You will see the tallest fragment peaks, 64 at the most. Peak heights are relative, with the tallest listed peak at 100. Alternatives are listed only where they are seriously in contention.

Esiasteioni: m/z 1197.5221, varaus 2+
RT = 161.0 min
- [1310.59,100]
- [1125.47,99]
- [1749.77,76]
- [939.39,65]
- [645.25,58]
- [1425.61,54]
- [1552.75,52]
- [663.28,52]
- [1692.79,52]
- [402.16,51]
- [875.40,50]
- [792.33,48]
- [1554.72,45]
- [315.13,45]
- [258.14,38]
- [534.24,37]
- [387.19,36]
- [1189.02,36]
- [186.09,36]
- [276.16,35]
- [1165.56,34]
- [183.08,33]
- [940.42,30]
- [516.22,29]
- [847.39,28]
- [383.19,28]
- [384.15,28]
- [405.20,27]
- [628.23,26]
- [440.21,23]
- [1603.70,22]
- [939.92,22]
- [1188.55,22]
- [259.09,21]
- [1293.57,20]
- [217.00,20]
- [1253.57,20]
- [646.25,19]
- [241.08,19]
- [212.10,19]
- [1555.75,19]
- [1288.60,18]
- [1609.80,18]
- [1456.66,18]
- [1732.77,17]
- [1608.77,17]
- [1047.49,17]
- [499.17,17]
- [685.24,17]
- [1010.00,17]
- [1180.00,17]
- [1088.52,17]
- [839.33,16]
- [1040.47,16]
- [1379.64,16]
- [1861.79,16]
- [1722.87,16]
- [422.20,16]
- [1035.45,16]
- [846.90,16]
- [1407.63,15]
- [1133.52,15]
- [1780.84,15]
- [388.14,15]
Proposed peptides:
- [Acetyl]-SANSNEGPGLDGKWFEEEEEK (high)
Modified residues: acetylation on the N-terminus
Molecular formula: C102H148N26O41
Precursor mass error: +0.0 ppm
Explained intensity: 76%
Bond coverage: 15 of 20
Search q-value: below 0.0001
Protein match: Reticulon (rtn1a, Q4G5V7)
Organism: Danio rerio
Ion assignments:
  183.08 b2-H2O+
  186.09 internal-AN
  212.10 internal-GPG
  241.08 internal-EE-H2O
  258.14 y2-H2O+
  259.09 internal-EE
  276.16 y2+
  315.13 b3+
  383.19 internal-PGLD
  384.15 b4-H2O+
  387.19 y3-H2O+
  388.14 internal-EEE
  402.16 b4+
  405.20 y3+
  440.21 internal-PGLDG
  499.17 b5-NH3+
  534.24 y4+
  628.23 b6-NH3+
  645.25 b6+
  646.25 y5-NH3+
  663.28 y5+
  685.24 b7-NH3+
  792.33 y6+
  839.33 b9-NH3+
  846.90 y14++
  847.39 y14++ isotope
  875.40 y15++
  939.39 y7+
  939.92 y16++
  940.42 y16++ isotope
  1040.47 y18++
  1125.47 y8+
  1189.02 prec-NH3++
  1253.57 y9+
  1293.57 y10-NH3+
  1310.59 y10+
  1407.63 y11-H2O+
  1425.61 y11+
  1692.79 y14+
  1732.77 y15-NH3+
  1749.77 y15+
  1861.79 y16-NH3+

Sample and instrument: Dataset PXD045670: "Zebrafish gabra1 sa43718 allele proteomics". Biological source: Danio rerio. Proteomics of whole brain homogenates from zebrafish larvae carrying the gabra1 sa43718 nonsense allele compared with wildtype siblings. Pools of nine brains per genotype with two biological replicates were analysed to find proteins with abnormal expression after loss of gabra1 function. Sample details: material: whole brain homogenate. Protease: trypsin. Measurements were performed with Q Exactive as the instrument.